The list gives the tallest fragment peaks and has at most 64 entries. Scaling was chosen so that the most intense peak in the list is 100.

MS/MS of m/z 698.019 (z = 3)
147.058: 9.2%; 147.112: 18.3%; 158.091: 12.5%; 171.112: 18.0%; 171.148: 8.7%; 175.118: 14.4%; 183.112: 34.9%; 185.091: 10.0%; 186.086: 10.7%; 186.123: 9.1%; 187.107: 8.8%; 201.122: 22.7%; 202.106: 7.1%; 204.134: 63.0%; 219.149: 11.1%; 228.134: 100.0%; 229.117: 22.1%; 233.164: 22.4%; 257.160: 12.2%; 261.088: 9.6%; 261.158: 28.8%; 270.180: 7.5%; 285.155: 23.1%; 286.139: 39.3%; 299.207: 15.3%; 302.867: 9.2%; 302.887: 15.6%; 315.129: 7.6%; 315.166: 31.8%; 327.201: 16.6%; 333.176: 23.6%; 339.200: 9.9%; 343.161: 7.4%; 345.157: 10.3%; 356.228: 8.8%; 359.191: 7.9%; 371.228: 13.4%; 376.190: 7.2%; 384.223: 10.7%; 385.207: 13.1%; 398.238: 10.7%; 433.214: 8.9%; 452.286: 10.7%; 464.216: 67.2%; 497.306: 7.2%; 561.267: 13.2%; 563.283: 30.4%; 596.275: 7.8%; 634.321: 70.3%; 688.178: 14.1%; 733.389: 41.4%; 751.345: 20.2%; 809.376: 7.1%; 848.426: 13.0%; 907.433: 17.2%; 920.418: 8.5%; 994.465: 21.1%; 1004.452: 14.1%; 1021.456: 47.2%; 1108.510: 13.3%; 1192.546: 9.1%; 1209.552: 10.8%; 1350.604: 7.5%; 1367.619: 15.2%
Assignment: GAVVGIDLGTTNSC(+71.04)VAVMEGK (high)
PTMs: propionamide on C14
Molecular formula: C87H150N24O31S2
Monoisotopic mass: 2091.0340 Da
Cleavages seen: 16 of 20
Protein match: Stress-70 protein, mitochondrial (Hspa9, P38647)
Protein positions: 53-73
Species: Mus musculus
Precursor neutral mass: 2091.035 Da
Ions assigned:
b3: 228.134
y6: 634.321
y4: 464.216
y2: 204.134
y7: 733.389
internal-GID: 286.139
y3-H2O: 315.166
y5: 563.283
y3: 333.176
internal-ID-CO: 201.122
internal-ID: 229.117
y9: 994.465
y1: 147.112
internal-AV: 171.112
y8: 907.433
b4: 327.201
a4: 299.207
y13: 1367.619
y10: 1108.510
internal-VGID: 385.207
y11: 1209.552
b5: 384.223
internal-C(+71.04)VA: 345.157
internal-ME: 261.088
y2-H2O: 186.123
y2-NH3: 187.107
a5: 356.228
y11-H2O++: 596.275
internal-AVV: 270.180
y13-NH3: 1350.604
b6: 497.306

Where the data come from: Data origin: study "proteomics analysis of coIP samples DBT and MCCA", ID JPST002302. Sample species: Mus musculus. Experimental condition: genotype: wild type; treatment: IgG control pull-down. Proteolytic enzyme: trypsin. Note that the data were acquired on Q Exactive with HCD fragmentation.